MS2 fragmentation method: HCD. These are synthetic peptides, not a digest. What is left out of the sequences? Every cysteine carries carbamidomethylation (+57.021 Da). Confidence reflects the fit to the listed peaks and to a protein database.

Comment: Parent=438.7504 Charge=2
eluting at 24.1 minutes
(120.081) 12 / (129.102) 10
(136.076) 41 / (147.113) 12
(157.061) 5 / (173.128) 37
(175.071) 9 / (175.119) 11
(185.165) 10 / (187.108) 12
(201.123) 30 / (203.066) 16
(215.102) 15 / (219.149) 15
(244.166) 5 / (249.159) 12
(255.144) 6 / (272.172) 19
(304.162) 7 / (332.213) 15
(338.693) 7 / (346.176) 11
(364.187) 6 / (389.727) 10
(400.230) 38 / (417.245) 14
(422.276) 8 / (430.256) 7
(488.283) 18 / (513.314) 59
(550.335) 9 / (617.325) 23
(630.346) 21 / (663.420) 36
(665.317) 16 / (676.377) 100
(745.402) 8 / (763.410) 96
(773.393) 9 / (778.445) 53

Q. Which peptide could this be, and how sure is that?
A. LSYIQPR - 99%

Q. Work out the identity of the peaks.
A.
- 676.377: y5+
- 763.410: y6+
- 513.314: y4+
- 136.076: immonium Y
- 400.230: y3+
- 173.128: a2+
- 201.123: b2+
- 272.172: y2+
- 346.176: b3-H2O+
- 175.119: y1+
- 745.402: y6-H2O+
- 338.693: y5++
- 364.187: b3+
- 255.144: y2-NH3+

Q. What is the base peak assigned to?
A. m/z 676.377 is identified as y5+, representing the last 5 residues (YIQPR), charge 1+.